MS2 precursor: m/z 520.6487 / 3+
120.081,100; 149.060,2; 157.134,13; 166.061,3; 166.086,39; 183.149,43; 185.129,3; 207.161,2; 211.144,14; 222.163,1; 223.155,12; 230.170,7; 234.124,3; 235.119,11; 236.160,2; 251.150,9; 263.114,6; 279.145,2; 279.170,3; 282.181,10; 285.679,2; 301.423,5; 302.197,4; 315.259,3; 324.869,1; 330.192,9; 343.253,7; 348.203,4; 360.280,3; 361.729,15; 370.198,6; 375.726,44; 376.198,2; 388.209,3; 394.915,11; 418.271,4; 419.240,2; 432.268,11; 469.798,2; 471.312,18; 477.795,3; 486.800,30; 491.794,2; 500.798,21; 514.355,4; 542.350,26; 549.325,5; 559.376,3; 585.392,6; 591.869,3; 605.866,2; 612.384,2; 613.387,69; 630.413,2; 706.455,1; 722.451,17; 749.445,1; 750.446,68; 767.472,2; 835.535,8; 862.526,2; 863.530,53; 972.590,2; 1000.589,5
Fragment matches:
y1 +F: 166.09
y2 +I: 279.17
b1 +[+229.1629]-L: 343.25
b2 +Q: 471.31
b3 +A: 542.35
b4 +A: 613.39
b5 +H: 750.45
b5++: 375.73
b6 +L: 863.53
b6++: 432.27
b7 +H: 1000.59
b7++: 500.80
b8++ +P: 549.33
b9++ +I: 605.87
b7-H2O++: 491.79
a1: 315.26
a3: 514.36
a4: 585.39
a5: 722.45
a6: 835.54
a7: 972.59
int IA-CO: 157.13
int PI-CO: 183.15
int IA: 185.13
int PI: 211.14
int HL-CO: 223.16
int HP: 235.12
int HL: 251.15
int PIA: 282.18
int LHP: 348.20
int HLH: 388.21
int HPIA: 419.24
imm(F): 120.08
whole tag: 230.17
Possible sequences:
* [+229.1629]-LQAAHLHPIAIF, probability 0.99
Modifications: a TMT 6/10/11-plex tag on the N-terminus; Molecular formula: C72[13C]4H119N18[15N]O16; Monoisotopic mass: 1558.9187 Da; Intensity explained: 82%; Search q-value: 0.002; Precursor neutral mass: 1558.924 Da; Cleavage: one end was not made by the enzyme; Order not fixed by the main ion series: none

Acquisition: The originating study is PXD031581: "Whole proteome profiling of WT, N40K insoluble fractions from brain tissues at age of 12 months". Organism: Mus musculus. Digestion was done with trypsin. Fragmentation was carried out by HCD, with Q Exactive HF as the instrument.